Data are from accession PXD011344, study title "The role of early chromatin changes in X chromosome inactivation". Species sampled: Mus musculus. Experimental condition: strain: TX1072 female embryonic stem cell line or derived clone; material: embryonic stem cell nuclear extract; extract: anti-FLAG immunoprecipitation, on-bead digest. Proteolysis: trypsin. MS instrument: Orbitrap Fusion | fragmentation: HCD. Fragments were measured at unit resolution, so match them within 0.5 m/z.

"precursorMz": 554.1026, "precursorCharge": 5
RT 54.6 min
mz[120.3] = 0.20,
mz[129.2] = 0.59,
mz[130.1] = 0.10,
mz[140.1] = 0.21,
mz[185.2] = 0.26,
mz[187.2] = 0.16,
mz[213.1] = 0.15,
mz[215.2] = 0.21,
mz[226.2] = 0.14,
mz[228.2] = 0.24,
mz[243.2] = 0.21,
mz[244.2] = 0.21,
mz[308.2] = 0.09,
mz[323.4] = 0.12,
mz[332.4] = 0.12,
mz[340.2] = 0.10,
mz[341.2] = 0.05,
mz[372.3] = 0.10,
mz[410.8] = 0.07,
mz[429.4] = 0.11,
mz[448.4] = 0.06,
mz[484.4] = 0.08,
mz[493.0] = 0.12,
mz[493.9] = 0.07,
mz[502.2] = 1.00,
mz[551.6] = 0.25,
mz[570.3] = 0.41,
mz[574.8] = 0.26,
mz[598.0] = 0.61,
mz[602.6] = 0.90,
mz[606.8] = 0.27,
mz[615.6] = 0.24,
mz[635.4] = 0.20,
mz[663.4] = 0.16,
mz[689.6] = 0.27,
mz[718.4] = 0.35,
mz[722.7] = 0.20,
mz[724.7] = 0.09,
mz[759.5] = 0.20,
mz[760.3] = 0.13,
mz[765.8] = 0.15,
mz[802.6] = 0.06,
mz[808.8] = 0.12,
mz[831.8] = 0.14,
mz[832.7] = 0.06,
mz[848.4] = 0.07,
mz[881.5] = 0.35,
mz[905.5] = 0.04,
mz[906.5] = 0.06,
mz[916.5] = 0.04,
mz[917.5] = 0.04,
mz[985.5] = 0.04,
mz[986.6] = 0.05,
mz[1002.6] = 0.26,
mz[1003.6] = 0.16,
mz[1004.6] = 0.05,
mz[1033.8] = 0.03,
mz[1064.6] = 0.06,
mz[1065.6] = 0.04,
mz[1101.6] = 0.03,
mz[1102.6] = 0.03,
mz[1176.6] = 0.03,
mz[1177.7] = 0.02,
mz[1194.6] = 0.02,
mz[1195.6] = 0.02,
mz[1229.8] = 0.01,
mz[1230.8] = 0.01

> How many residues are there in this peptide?
Number of residues: 24.

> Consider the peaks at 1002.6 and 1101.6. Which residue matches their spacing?
It works out to 99.0, which fits valine (V) (residue mass 99.1).

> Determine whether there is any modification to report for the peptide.
Nope.

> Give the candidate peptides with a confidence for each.
- ETLEEVFEKATFIKVPQNPHGKPK: 0.99

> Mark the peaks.
120.3 = Imm-F, 129.2 = y1-H2O, 213.1 = b2-H2O, 215.2 = y4^2, 226.2 = y2-H2O, 332.4 = y6^2, 372.3 = y3, 429.4 = y4, 448.4 = y12^3, 502.2 = y9^2, 551.6 = y10^2, 602.6 = b5, 615.6 = y11^2 or b16-H2O^3, 663.4 = y6, 689.6 = y18^3, 722.7 = y19^3, 759.5 = y7-H2O, 765.8 = y20^3, 808.8 = y21^3, 831.8 = y15^2, 848.4 = b7, 905.5 = y8, 985.5 = y9-NH3, 986.6 = b17-H2O^2, 1002.6 = y9, 1003.6 = y9 isotope, 1033.8 = y18^2, 1101.6 = y10, 1176.6 = b10, 1177.7 = b10 isotope, 1229.8 = y11